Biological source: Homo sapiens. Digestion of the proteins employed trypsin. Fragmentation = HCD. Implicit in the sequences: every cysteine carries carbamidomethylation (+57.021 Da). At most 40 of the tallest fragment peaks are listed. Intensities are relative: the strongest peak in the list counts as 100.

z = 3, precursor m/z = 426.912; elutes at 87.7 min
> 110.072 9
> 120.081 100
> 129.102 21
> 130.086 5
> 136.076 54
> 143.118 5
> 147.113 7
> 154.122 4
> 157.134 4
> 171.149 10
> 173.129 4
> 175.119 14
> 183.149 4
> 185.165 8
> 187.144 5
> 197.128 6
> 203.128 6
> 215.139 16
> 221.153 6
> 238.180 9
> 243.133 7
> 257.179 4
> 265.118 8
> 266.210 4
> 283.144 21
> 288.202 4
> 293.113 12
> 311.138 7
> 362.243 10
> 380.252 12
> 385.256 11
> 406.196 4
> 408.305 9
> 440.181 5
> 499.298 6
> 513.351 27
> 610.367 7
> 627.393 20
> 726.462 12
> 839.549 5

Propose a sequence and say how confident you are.
FYELVNPLRK (confidence 0.99)

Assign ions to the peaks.
- 147.113: y1
- 513.351: y4
- 257.179: y4++
- 627.393: y5
- 726.462: y6
- 839.549: y7
- 311.138: b2
- 440.181: b3
- 129.102: y1-H2O
- 130.086: y1-NH3
- 610.367: y5-NH3
- 283.144: a2
- 215.139: int(EL-CO)
- 243.133: int(EL)
- 265.118: int(YE-CO)
- 293.113: int(YE)
- 406.196: int(YEL)
- 120.081: immonium F
- 136.076: immonium Y

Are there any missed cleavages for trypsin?
The number of missed sites is 1: after R9.

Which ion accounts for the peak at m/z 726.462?
You are looking at y6 at m/z 726.462, which corresponds to the last 6 residues (VNPLRK), charge 1+.

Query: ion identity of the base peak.
m/z 120.081 is due to immonium F, that is, the immonium ion of phenylalanine.